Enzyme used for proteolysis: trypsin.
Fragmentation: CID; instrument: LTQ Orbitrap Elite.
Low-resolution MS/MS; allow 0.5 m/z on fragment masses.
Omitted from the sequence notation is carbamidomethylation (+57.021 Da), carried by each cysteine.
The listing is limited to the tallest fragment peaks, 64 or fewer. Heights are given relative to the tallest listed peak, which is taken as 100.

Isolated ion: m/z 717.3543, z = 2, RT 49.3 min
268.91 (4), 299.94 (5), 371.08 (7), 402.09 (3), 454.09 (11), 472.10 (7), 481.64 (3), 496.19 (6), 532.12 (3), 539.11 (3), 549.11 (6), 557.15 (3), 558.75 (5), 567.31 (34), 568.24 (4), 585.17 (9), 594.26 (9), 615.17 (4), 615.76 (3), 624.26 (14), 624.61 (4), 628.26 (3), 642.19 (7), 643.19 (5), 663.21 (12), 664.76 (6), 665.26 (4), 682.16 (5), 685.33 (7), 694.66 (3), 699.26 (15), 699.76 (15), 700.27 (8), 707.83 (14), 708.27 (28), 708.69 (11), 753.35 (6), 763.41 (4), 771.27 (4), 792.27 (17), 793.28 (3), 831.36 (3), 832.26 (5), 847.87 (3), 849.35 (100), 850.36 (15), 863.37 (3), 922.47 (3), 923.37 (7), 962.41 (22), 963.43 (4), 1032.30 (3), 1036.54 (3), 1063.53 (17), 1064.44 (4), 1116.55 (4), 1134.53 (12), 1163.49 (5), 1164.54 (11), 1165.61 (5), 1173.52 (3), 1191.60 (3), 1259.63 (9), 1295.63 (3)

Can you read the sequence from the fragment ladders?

Taking the precursor at m/z 717.3543 with its charge of 2+, we get a neutral mass of 1432.694 Da.

The y ladder begins at 19.018 (water plus a proton) and is read from the C-terminus:
y(n) 402.09: +383.07 = unidentified residues
y(n) 549.11: +147.02 = perhaps F, or M(+15.99)
y(n) 663.21: +114.10 = N
y(n) 792.27: +129.06 = E
y(n) 849.35: +57.08 = G
y(n) 962.41: +113.06 = L/I
y(n) 1063.53: +101.12 = T
y(n) 1134.53: +71.00 = A
Step from the last y ion to MH+: 299.17 = tentatively L/I + W, order unknown

Start at 1.007 (a proton) and follow the b series from the N-terminus:
b(n) 299.94: +298.93 = tentatively L/I + W, order unknown
b(n) 371.08: +71.14 = A
b(n) 472.10: +101.02 = T
b(n) 585.17: +113.07 = L/I
b(n) 642.19: +57.02 = G
b(n) 771.27: +129.08 = E
b(n) 1032.30: +261.03 = tentatively C(+57.02) + T, or F + N, or M(+15.99) + N, order unknown
b(n) 1259.63: +227.33 = tentatively A + R, or K/Q + V, or L/I + N, order unknown
Gap from the last b ion to MH+ - H2O: 156.06 = R

That gives <298.93>ATLGEN<147.02><227.33>R; these steps do not settle the rest. Read L as L or I.

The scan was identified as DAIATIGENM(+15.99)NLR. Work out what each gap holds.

298.93: DAI, 299.148 by calculation
147.02: M(+15.99), 147.035 by calculation
227.33: NL, 227.127 by calculation
The whole peptide comes to 1432.698 Da, against 1432.694 measured.

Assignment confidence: very high, 99%
Marked peaks: 849.35 -> y7, 567.31 -> b6-H2O, 708.27 -> precursor-H2O²⁺, 962.41 -> y8, 1063.53 -> y9, 792.27 -> y6, 850.36 -> y7 13C, 624.26 -> b7-H2O or y11²⁺, 663.21 -> y5, 1134.53 -> y10, 454.09 -> b5-H2O, 585.17 -> b6, 1259.63 -> b12, 642.19 -> b7, 472.10 -> b5, 371.08 -> b4, 549.11 -> y4, 753.35 -> b8-H2O, 832.26 -> y7-NH3, 299.94 -> b3, 1116.55 -> y10-H2O, 771.27 -> b8, 963.43 -> y8 13C, 1064.44 -> y9 13C, 568.24 -> b6-H2O 13C, 793.28 -> y6 13C, 831.36 -> y7-H2O, 402.09 -> y3, 481.64 -> y8²⁺, 1032.30 -> b10